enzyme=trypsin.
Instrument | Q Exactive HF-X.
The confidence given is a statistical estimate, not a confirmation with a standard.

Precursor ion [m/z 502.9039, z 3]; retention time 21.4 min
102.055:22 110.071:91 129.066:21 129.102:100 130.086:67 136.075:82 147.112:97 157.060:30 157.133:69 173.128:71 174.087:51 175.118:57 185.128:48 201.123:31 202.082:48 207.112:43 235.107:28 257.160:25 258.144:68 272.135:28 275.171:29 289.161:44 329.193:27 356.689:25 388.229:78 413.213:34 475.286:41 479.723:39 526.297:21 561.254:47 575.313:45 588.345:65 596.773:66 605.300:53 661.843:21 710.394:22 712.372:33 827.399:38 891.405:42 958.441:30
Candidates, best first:
1. NSIAYMDHASGNVK, probability 99%
Modified residues: none
Calculated mass: 1505.6933 Da
Precursor mass error: -2.3 ppm
Share of listed intensity explained: 61%
Precursor neutral mass: 1505.690 Da
Identified fragments:
- 110.071: immonium H
- 129.102: y1-H2O
- 130.086: y1-NH3
- 136.075: immonium Y
- 147.112: y1
- 157.133: IA-CO internal
- 173.128: SI-CO internal
- 174.087: a2
- 185.128: IA internal
- 201.123: SI internal
- 202.082: b2
- 207.112: AY-CO internal
- 235.107: AY internal
- 356.689: y7++
- 479.723: y9++
- 561.254: y10++
- 575.313: y6
- 596.773: y11++
- 712.372: y7
- 827.399: y8
- 958.441: y9